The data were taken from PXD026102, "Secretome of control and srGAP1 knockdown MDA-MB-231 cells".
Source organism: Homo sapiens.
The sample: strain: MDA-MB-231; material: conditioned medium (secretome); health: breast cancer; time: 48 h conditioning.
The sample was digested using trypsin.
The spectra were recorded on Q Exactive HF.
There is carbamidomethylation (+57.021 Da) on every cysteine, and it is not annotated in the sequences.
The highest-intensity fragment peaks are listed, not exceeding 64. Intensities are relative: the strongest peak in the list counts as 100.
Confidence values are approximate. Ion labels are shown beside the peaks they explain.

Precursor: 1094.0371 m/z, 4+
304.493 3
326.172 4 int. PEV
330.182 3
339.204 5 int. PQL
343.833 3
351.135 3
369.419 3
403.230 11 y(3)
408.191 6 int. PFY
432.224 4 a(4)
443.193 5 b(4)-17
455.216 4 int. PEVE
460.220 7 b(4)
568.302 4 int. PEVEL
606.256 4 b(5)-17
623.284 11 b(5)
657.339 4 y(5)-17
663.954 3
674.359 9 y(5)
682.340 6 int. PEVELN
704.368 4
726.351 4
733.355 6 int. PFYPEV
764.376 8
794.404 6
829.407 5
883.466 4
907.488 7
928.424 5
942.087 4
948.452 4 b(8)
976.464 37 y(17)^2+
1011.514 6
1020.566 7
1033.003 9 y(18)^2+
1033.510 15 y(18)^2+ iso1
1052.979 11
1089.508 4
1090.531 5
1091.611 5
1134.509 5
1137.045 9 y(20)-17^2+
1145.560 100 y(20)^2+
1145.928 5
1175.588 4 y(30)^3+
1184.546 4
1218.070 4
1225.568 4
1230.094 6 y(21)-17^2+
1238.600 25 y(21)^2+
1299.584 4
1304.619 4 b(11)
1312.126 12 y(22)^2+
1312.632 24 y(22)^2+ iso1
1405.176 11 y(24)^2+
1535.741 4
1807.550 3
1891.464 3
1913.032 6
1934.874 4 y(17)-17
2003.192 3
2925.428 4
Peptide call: TNPFYPEVELNFISVFWPQLPNGLEAAYEFADRDEVR (prob. 90%)
Theoretical neutral mass: 4372.1117 Da | Precursor mass error: +1.7 ppm | Share of listed intensity explained: 70% | Protein match: Interstitial collagenase (MMP1, P03956) | Species: Homo sapiens | Precursor neutral mass: 4372.119 Da | Stretches of unproven order: T1-F4, P6-E7, E9-N11, F12-I13, S14-V15, P18-Q19, P21-D32, R33-D34, E35-R37